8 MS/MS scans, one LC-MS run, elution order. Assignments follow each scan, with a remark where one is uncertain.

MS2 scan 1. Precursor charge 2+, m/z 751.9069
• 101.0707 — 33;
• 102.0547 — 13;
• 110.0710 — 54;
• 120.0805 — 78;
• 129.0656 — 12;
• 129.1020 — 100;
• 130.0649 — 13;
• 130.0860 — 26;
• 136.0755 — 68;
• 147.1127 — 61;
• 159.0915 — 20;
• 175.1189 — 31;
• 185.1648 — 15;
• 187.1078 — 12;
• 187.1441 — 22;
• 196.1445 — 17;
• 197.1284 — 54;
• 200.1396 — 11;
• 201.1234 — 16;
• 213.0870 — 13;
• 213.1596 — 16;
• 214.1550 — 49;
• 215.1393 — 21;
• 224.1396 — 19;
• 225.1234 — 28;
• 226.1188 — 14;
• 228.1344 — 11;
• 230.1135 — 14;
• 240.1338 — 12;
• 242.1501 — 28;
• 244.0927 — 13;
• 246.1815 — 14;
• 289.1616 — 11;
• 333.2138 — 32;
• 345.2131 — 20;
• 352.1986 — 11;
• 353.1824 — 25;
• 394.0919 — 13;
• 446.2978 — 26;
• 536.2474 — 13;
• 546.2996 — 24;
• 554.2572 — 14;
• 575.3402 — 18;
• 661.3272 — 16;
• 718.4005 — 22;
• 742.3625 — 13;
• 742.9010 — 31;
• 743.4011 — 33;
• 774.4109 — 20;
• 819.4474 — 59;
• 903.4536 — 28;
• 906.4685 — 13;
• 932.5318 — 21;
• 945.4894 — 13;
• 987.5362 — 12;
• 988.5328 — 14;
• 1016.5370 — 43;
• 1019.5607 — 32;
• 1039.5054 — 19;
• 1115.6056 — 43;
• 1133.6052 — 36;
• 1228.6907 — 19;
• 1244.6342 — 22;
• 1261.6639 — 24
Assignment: QLQNSLTE[Methyl]ELSVK (probable)
Theoretical neutral mass: 1501.7988 Da; Mass error: +0.3 ppm; Order not shown by the fragments: Q1-L2
Labelled peaks:
a1	101.0707
E immonium	102.0547
y1-H2O	129.1020
y1-NH3	130.0860
y1	147.1127
internal SV	187.1078
internal LT-CO	187.1441
internal LT-H2O	197.1284
internal SL	201.1234
a2	214.1550
internal LT	215.1393
b2-H2O	224.1396
b2-NH3	225.1234
b2	242.1501
y2	246.1815
y3	333.2138
b3-H2O	352.1986
b3-NH3	353.1824
y4	446.2978
b5-NH3	554.2572
y5	575.3402
y6	718.4005
precursor-H2O++	742.9010
precursor-NH3++	743.4011
y7	819.4474
y8	932.5318
y9	1019.5607
b9-H2O	1039.5054
y10-H2O	1115.6056
y10	1133.6052
y11-NH3	1244.6342
y11	1261.6639

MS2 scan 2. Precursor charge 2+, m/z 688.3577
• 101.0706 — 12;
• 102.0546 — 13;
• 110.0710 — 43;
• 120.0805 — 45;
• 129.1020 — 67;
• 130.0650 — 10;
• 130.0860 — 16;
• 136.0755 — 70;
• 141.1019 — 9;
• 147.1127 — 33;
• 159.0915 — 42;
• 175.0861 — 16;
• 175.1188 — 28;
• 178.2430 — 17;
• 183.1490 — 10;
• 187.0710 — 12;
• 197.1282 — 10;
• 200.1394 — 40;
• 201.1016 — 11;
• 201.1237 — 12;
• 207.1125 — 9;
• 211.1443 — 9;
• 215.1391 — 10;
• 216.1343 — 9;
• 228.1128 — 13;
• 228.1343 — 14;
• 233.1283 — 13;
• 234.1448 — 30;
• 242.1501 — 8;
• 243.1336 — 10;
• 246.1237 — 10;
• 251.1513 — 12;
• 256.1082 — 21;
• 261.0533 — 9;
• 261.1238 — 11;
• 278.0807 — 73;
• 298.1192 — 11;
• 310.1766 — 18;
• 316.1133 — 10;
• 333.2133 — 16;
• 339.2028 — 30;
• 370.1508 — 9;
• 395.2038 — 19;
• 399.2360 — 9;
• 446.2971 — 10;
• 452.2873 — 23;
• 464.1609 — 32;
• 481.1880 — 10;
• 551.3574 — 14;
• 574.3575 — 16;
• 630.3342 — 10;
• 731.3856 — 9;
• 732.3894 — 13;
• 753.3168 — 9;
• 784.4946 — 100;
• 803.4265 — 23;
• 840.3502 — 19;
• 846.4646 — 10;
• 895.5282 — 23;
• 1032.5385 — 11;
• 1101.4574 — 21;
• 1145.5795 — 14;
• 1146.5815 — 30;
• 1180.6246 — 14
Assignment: M[Dioxidation]NWQPIQLVSK (probable)
Theoretical neutral mass: 1374.6966 Da; Mass error: +3.1 ppm; Order not shown by the fragments: M1-N2, P5-I6
Labelled peaks:
Q immonium	101.0706
y1-H2O	129.1020
y1-NH3	130.0860
y1	147.1127
W immonium	159.0915
y2-H2O	216.1343
y2	234.1448
b2-NH3	261.0533
b2	278.0807
y3	333.2133
internal QPI	339.2028
y4	446.2971
internal PIQL	452.2873
b3	464.1609
internal PIQLV	551.3574
y5	574.3575
y7	784.4946
y8-NH3	895.5282

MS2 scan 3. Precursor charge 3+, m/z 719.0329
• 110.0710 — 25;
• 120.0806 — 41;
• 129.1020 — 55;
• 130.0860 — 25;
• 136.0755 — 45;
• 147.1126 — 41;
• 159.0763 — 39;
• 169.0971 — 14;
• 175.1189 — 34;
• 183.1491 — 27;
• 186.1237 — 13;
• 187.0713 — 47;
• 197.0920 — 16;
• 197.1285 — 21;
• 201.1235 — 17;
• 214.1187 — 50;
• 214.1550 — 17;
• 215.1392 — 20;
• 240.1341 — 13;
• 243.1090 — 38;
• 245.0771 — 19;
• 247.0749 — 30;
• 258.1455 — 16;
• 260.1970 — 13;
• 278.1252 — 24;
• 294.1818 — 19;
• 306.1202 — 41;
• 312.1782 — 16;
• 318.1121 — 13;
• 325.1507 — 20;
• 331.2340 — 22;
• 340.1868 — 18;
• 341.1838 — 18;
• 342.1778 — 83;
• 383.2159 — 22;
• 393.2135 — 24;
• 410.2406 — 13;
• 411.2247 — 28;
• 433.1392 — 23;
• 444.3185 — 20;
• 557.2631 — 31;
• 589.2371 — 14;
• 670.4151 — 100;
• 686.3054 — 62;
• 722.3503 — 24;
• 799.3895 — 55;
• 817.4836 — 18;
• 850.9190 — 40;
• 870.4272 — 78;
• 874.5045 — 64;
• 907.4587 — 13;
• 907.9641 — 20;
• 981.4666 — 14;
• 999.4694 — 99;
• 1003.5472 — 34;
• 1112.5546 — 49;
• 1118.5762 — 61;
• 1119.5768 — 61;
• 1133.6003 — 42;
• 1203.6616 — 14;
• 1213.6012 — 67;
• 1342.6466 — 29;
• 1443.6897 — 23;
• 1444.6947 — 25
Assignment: VNQIGSLTETLEAIDM[Carbamidomethyl]AHR (uncertain); alternatively VNQIGSLTETLEAID[Carbamidomethyl]MAHR (outside chance)
Labelled peaks for the leading candidate:
H immonium	110.0710
y1	175.1189
a2	186.1237
b2-NH3	197.0920
b2	214.1187
internal IGS-H2O	240.1341
internal IGS	258.1455
y2	312.1782
b3-NH3	325.1507
b3	342.1778
y3	383.2159
y5	686.3054
y12++	722.3503
y6	799.3895
y15++	850.9190
y7	870.4272
y16++	907.4587
y16++ iso1	907.9641
y8-H2O	981.4666
y8	999.4694
y9	1112.5546
y10	1213.6012
y11	1342.6466
y12	1443.6897
y12 iso1	1444.6947

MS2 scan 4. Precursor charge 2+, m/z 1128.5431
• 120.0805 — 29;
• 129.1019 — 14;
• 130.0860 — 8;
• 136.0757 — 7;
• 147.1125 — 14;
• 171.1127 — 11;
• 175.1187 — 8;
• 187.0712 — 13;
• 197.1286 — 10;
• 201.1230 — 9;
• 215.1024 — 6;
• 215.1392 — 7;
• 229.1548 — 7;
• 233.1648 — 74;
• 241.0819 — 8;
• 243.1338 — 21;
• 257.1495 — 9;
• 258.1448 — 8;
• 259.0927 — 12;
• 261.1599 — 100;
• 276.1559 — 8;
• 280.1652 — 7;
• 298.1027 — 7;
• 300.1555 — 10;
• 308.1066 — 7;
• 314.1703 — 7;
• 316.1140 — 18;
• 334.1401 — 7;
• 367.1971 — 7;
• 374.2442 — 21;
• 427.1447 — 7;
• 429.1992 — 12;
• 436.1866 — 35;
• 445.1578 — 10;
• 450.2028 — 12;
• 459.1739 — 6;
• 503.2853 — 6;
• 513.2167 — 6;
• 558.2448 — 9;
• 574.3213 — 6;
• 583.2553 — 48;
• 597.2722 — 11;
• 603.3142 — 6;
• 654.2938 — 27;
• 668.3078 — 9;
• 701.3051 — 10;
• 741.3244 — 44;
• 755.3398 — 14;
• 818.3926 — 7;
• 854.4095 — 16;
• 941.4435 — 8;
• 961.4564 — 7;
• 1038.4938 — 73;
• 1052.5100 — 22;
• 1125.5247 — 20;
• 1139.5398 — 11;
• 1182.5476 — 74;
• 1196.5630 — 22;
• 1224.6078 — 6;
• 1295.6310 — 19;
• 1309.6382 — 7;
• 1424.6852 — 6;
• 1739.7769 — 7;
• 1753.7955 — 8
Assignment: FILEGEEE[Methyl]IGSPSLSAFC[Carbamidomethyl]EK (outside chance); alternatively FILEGE[Methyl]EEIGSPSLSAFC[Carbamidomethyl]EK (outside chance); alternatively FILEGEE[Methyl]EIGSPSLSAFC[Carbamidomethyl]EK (outside chance); alternatively FILE[Methyl]GEEEIGSPSLSAFC[Carbamidomethyl]EK (outside chance)
Labelled peaks for the leading candidate:
F immonium	120.0805
y1-H2O	129.1019
y1-NH3	130.0860
y1	147.1125
internal IG	171.1127
internal EG	187.0712
internal SL	201.1230
internal LE-CO	215.1392
internal E[Methyl]I-CO	229.1548
a2	233.1648
internal EE-H2O	241.0819
internal LE	243.1338
internal E[Methyl]I	257.1495
y2-H2O	258.1448
internal EE	259.0927
b2	261.1599
y2	276.1559
internal EGE-H2O	298.1027
internal LEG	300.1555
internal FC[Carbamidomethyl]	308.1066
internal E[Methyl]IG	314.1703
internal EGE	316.1140
b3	374.2442
internal LEGE	429.1992
y3	436.1866
internal EGEE	445.1578
internal GEEE[Methyl]	459.1739
b4	503.2853
y4	583.2553
internal PSLSAF	603.3142
y5	654.2938
y6	741.3244
b7	818.3926
y7	854.4095
y8	941.4435
b8	961.4564
y9	1038.4938
y10	1125.5247
y11	1182.5476
y12	1295.6310
y16	1753.7955

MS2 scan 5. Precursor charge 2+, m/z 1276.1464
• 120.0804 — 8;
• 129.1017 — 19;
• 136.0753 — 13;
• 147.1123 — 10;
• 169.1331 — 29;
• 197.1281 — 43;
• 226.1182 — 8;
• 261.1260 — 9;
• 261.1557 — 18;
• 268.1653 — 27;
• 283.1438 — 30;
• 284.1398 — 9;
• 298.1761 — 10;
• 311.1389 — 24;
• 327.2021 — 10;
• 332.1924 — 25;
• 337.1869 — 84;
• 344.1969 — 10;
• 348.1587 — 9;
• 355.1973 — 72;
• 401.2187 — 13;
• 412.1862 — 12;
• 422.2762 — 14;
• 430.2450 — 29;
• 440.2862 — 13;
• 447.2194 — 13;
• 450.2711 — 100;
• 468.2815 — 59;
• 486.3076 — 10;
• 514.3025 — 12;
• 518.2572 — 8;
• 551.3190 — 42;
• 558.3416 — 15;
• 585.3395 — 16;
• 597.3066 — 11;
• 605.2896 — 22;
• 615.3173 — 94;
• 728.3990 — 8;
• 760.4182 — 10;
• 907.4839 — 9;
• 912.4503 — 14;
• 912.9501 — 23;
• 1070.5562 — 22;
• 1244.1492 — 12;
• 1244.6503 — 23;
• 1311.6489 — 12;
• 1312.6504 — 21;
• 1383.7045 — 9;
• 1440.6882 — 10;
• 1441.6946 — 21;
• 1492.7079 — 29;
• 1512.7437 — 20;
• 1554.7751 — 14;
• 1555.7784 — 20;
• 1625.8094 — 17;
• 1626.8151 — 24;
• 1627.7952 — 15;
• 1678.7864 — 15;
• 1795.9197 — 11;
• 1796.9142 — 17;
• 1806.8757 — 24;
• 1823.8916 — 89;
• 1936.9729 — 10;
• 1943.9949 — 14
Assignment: [Delta:H(2)C(2)]-LGASLM[Oxidation]IPVDEFNRFTISADANK (probable)
Theoretical neutral mass: 2550.2788 Da; Mass error: -0.2 ppm; Order not shown by the fragments: L1-G2, P8-D10, F12-I17
Labelled peaks:
F immonium	120.0804
y1-H2O	129.1017
y1	147.1123
a2	169.1331
b2	197.1281
internal LM[Oxidation]	261.1260
y2	261.1557
b3	268.1653
a4	327.2021
y3	332.1924
b4-H2O	337.1869
internal SLM[Oxidation]	348.1587
b4	355.1973
a5	440.2862
y4	447.2194
b5-H2O	450.2711
b5	468.2815
y5	518.2572
b6-CH4SO	551.3190
b6-H2O	597.3066
y6	605.2896
b6	615.3173
b7	728.3990
y16++	912.4503
y16++ iso1	912.9501
precursor-CH4SO++	1244.1492
precursor-CH4SO++ iso1	1244.6503
y12	1383.7045
y13	1512.7437
y16-NH3	1806.8757
y16	1823.8916
y17	1936.9729

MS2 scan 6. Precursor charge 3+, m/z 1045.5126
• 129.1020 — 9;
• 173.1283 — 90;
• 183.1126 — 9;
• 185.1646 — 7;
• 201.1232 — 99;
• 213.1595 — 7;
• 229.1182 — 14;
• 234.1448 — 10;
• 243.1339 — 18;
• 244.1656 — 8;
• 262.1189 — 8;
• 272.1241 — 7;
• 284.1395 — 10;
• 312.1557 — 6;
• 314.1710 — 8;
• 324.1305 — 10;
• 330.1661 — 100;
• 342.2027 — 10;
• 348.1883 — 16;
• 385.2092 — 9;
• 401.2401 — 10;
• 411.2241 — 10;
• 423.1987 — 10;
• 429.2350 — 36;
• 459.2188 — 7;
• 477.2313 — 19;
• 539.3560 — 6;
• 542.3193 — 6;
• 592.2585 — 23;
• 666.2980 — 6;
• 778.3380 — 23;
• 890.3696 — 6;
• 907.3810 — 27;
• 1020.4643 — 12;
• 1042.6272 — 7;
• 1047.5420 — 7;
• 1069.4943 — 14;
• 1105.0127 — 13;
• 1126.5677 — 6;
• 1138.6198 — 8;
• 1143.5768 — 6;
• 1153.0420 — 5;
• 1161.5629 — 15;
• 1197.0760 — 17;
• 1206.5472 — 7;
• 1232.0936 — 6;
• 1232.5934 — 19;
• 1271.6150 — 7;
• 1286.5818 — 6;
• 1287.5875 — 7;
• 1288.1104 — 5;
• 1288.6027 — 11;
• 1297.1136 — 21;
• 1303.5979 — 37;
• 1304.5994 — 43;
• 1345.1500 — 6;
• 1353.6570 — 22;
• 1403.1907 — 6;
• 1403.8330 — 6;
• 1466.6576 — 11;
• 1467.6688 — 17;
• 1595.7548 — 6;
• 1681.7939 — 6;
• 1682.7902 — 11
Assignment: SLEVIEAALAGFN[Deamidated]HSKYPWIEWDENSK (probable)
Theoretical neutral mass: 3133.5033 Da; Mass error: +4.0 ppm; Order not shown by the fragments: S1-L2, G11-H14, S15-K16, S26-K27
Labelled peaks:
y1-H2O	129.1020
a2	173.1283
b2-H2O	183.1126
internal VI-CO	185.1646
b2	201.1232
internal VI	213.1595
internal EV	229.1182
y2	234.1448
internal LE	243.1339
internal EAA	272.1241
internal PW	284.1395
b3-H2O	312.1557
internal IEA	314.1710
b3	330.1661
internal LEV	342.2027
y3	348.1883
internal IEAA	385.2092
a4	401.2401
b4-H2O	411.2241
b4	429.2350
y4-H2O	459.2188
y4	477.2313
b5	542.3193
y5	592.2585
y6	778.3380
y7	907.3810
y8	1020.4643
y17++	1069.4943
y18++	1105.0127
y19-NH3++	1153.0420
y19++	1161.5629
y20++	1197.0760
y9	1206.5472
y21++	1232.5934
y10-NH3	1286.5818
y10-NH3 iso1	1287.5875
y22-H2O++	1288.1104
y22-NH3++	1288.6027
y22++	1297.1136
y10	1303.5979
y10 iso1	1304.5994
y23-NH3++	1345.1500
y23++	1353.6570
y24++	1403.1907
y11	1466.6576
y11 iso1	1467.6688
y13	1681.7939
y13 iso1	1682.7902

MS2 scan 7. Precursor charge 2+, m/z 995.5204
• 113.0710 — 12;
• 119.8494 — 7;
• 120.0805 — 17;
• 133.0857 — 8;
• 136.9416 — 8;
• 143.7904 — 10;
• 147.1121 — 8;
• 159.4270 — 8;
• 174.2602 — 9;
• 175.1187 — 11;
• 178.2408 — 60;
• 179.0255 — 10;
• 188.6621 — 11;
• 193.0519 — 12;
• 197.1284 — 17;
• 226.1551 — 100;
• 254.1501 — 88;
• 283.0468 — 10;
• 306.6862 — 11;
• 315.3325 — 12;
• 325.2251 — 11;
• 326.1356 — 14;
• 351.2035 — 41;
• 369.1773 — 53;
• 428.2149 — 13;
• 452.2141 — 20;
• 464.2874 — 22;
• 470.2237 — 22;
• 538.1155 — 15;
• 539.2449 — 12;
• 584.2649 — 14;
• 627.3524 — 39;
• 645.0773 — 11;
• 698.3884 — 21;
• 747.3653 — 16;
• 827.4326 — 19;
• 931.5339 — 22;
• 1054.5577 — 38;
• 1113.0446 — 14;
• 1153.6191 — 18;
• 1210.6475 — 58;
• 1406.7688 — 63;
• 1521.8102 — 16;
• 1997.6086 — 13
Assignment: [Delta:H(2)C(2)]-NLDTNPVGVNLEAYLGFK (probable)
Theoretical neutral mass: 1989.0207 Da; Mass error: +2.8 ppm; Order not shown by the fragments: N1-L2, P6-V7, N10-L11, G16-F17
Labelled peaks:
a1	113.0710
F immonium	120.0805
y1	147.1121
internal PV	197.1284
a2	226.1551
b2	254.1501
y3	351.2035
b3	369.1773
internal NLEA	428.2149
b4-H2O	452.2141
y4	464.2874
b4	470.2237
b5	584.2649
y5	627.3524
y6	698.3884
y7	827.4326
y9	1054.5577
y10	1153.6191
y11	1210.6475
y13	1406.7688

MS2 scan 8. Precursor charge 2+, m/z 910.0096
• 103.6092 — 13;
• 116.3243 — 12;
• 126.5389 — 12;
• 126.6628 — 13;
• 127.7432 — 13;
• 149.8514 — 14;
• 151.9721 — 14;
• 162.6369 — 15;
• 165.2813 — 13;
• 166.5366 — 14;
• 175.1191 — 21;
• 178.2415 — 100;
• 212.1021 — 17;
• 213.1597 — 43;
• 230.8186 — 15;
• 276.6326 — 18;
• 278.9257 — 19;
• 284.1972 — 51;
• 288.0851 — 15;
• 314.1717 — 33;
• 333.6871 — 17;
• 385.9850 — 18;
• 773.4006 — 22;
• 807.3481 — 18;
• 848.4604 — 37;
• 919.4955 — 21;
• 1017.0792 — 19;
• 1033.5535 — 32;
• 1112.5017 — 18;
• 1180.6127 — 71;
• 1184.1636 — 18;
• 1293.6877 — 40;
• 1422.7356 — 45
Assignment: VLAIELFNAAQALE[Methyl]FR (favoured)
Labelled peaks:
y1	175.1191
b2	213.1597
b3	284.1972
internal AIE	314.1717
y7	848.4604
y8	919.4955
y9	1033.5535
y10	1180.6127
y11	1293.6877
y12	1422.7356

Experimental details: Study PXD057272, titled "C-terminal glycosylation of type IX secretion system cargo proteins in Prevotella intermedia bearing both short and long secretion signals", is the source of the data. The sample was sourced from Prevotella intermedia ATCC 25611 = DSM 20706. Recorded for this sample: strain: ATCC 25611; medium: brain-heart infusion and tryptic soy broth with hemin, vitamin K and cysteine; time: 24 h growth. The digest was prepared with trypsin. MS instrument: Orbitrap Fusion Lumos.